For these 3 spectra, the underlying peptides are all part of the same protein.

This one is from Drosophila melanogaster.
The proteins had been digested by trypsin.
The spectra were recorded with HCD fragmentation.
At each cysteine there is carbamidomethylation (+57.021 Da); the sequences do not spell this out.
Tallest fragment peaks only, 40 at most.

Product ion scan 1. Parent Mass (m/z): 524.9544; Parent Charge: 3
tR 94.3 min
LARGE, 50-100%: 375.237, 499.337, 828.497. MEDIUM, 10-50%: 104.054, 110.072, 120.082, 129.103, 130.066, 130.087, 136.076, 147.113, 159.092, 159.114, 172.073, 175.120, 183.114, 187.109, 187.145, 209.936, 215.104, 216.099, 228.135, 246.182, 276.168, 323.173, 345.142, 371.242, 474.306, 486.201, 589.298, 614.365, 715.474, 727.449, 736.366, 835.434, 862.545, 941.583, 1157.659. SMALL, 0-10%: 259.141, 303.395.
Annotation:
m/z 104.054: Imm-M
m/z 129.103: y1-H2O
m/z 130.087: y1-NH3
m/z 147.113: y1
m/z 228.135: b2
m/z 499.337: y4
m/z 614.365: y5
m/z 727.449: y6
m/z 828.497: y7
m/z 941.583: y8
m/z 1157.659: y10
Possible sequences:
#1 INGMDTLTIDPVRK: almost certain, 99%

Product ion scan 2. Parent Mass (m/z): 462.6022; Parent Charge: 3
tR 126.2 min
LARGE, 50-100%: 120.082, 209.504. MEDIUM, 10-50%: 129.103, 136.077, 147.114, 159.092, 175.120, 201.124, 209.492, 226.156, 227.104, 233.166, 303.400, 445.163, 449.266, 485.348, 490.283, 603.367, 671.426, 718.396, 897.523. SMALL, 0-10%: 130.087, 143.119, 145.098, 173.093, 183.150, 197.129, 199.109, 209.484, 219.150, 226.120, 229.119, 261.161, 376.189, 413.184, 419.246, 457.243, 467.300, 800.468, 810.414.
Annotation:
m/z 120.082: Imm-F
m/z 129.103: y1-H2O
m/z 130.087: y1-NH3
m/z 147.114: y1
m/z 159.092: Imm-W
m/z 199.109: int PE-CO
m/z 201.124: int ID-CO
m/z 226.156: int PK
m/z 227.104: int PE
m/z 229.119: int ID
m/z 233.166: a2
m/z 261.161: b2
m/z 376.189: b3
m/z 413.184: int PEW
m/z 449.266: y7^2+
m/z 485.348: y4
m/z 671.426: y5
m/z 800.468: y6
m/z 897.523: y7
Possible sequences:
#1 FIDLPEWPKLK: almost certain, 99%

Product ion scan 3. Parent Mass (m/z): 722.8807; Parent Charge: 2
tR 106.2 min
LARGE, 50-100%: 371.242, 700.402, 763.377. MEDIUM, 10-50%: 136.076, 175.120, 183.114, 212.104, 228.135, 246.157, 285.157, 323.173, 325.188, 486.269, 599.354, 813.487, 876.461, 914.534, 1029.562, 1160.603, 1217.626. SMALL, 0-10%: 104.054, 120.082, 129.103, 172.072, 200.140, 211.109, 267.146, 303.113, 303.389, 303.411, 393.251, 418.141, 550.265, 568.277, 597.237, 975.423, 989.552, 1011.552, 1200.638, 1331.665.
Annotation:
m/z 104.054: Imm-M
m/z 172.072: int NG
m/z 175.120: y1
m/z 200.140: a2
m/z 211.109: b2-NH3
m/z 228.135: b2
m/z 267.146: b3-H2O
m/z 285.157: b3
m/z 303.113: int NGM
m/z 371.242: y3
m/z 418.141: int NGMD
m/z 486.269: y4
m/z 599.354: y5
m/z 700.402: y6
m/z 813.487: y7
m/z 914.534: y8
m/z 1011.552: y9-H2O
m/z 1029.562: y9
m/z 1160.603: y10
m/z 1217.626: y11
m/z 1331.665: y12
Possible sequences:
#1 INGMDTLTIDPVR: almost certain, 99%

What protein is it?
Carboxylic ester hydrolase (alpha-Est7, Q9VIB5).

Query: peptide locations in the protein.
INGMDTLTIDPVR (519-531), INGMDTLTIDPVRK (519-532), FIDLPEWPKLK (548-558).

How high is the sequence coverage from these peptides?
In residues: 25 of 572, or 4%.